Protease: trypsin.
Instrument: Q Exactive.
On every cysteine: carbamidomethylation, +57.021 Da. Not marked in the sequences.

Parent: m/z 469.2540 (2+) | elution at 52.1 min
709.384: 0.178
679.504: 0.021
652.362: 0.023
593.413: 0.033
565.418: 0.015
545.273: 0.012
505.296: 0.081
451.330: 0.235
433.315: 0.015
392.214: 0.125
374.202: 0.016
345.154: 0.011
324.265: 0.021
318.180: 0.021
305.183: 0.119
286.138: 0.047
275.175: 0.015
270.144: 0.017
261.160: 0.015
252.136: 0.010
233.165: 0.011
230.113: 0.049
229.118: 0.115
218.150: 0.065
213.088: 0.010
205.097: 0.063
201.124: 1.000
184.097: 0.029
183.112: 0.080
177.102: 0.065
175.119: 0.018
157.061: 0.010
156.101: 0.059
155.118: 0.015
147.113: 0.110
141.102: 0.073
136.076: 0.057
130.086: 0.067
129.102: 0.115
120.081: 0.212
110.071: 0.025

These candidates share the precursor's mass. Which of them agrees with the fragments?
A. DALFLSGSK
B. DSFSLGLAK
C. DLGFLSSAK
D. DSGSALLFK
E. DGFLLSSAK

Pick C, DLGFLSSAK.

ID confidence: 99%
Interpreted peaks: 147.113 = y1+ +K; 218.150 = y2+ +A; 305.183 = y3+ +S; 392.214 = y4+ +S; 505.296 = y5+ +L; 652.362 = y6+ +F; 709.384 = y7+ +G; 229.118 = b2+ +DL; 286.138 = b3+ +G; 129.102 = y1-H2O+; 130.086 = y1-NH3+; 374.202 = y4-H2O+; 201.124 = a2+; 177.102 = internal GF-CO; 205.097 = internal GF; 233.165 = internal FL-CO; 261.160 = internal FL; 318.180 = internal LGF; 120.081 = Imm-F